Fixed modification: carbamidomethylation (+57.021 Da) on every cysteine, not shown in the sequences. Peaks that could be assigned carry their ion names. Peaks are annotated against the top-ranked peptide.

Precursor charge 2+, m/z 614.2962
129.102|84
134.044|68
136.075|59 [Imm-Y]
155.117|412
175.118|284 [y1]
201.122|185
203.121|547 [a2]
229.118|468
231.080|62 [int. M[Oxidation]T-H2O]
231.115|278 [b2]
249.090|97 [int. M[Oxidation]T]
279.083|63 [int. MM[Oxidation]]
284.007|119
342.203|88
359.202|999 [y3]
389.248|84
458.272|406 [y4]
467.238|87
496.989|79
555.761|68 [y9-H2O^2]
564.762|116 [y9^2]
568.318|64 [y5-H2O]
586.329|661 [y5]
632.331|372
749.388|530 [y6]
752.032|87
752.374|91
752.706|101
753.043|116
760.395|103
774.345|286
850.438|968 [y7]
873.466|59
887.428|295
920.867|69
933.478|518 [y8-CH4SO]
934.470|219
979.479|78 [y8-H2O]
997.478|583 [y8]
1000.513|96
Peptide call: VMM[Oxidation]TYQVPSR
ID confidence: 99%
Calculated mass: 1226.5788 Da
From protein: Period circadian protein homolog 1 (PER1, O15534)
Neutral mass: 1226.578 Da

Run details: Material from Homo sapiens was analysed. Digestion was done with trypsin. Fragmentation = HCD.